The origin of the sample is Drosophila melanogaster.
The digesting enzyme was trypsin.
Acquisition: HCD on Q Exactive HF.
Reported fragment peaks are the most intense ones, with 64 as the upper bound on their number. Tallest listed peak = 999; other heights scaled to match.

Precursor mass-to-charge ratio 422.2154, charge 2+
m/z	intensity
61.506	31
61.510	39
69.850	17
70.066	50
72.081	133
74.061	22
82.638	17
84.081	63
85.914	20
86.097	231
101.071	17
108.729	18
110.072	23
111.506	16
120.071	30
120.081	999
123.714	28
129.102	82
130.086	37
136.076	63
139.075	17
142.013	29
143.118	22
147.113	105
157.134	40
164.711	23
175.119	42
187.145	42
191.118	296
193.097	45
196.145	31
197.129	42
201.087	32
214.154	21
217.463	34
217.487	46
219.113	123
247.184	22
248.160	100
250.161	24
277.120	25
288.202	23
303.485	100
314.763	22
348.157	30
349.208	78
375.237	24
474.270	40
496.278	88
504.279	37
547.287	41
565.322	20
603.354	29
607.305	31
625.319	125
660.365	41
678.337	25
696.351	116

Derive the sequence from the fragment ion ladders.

The precursor appears at m/z 422.2154 with charge 2+; its neutral mass is 842.416 Da.

Start at 19.018 (water plus a proton) and follow the y series from the C-terminus:
y1 147.113: +128.095 = K
y2 248.160: +101.047 = T
y3 349.208: +101.048 = T
y4 496.278: +147.070 = F
y5 625.319: +129.041 = E
y6 696.351: +71.032 = A
From the end of the y ladder to the whole peptide (MH+): 147.07 = F

Stepping through the b ions from the N-terminus, beginning from a proton (1.007):
b2 219.113: +218.106 = tentatively A + F, order unknown
b3 348.157: +129.044 = E

The sequence assigned to this spectrum is FAEFTTK, and its computed mass is 842.417 Da.

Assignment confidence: firm, 99%
Identified fragments: {"T immonium": 74.061, "K-NH3 immonium": 84.081, "F immonium": 120.081, "y1-H2O": 129.102, "y1-NH3": 130.086, "y1": 147.113, "a2": 191.118, "internal AE": 201.087, "b2": 219.113, "y2": 248.160, "internal EF": 277.120, "b3": 348.157, "y3": 349.208, "y4": 496.278, "y5-H2O": 607.305, "y5": 625.319, "y6": 696.351}